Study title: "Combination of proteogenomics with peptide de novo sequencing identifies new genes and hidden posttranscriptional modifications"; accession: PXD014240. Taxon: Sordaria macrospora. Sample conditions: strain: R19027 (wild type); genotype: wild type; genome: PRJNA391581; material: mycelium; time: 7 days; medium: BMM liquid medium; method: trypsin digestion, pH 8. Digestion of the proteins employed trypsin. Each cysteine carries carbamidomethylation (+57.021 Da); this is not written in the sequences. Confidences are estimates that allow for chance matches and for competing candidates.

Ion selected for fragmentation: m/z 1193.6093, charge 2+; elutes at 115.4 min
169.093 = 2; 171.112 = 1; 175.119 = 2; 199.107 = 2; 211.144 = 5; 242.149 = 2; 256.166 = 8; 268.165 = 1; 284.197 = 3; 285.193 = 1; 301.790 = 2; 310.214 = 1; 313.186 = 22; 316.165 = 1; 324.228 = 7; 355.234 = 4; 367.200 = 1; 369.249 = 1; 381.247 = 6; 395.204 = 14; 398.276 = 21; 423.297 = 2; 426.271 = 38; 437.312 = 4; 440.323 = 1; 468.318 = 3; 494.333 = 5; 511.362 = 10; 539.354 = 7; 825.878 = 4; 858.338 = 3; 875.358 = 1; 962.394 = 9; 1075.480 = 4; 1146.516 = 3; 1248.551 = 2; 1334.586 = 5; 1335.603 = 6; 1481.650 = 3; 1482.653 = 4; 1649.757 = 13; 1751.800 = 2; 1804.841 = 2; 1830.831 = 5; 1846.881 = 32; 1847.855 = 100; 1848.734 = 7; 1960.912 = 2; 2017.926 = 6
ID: AALLGIPTPAFSTALSW[Dioxidation]FDGYR (confidence 0.85) or anything else (confidence 0.15)
Mods: dioxidation on W17
Explained intensity: 72%
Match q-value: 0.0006
Protein: 6-phosphogluconate dehydrogenase, decarboxylating (SMACR_02832, A0A8S9A005)
Location: 415-436
Order taken from the database: A1-L3, P7-T8, P9-A10, S12-T13, W17-D19, G20-Y21
Ion assignments:
175.119 → y1
395.204 → y3
875.358 → y6
962.394 → y7
1075.480 → y8
1146.516 → y9
1334.586 → y11
1481.650 → y12
1649.757 → y14
1847.855 → y16
1960.912 → y17
2017.926 → y18
256.166 → b3
369.249 → b4
426.271 → b5
539.354 → b6
858.338 → y6-NH3
1830.831 → y16-NH3
398.276 → a5
511.362 → a6
171.112 → int(LG)
199.107 → int(PT)
211.144 → int(IP)
268.165 → int(GIP)
284.197 → int(LLG)
316.165 → int(PAF)
355.234 → int(ALLG)
381.247 → int(LGIP)
1482.653 → y12 13C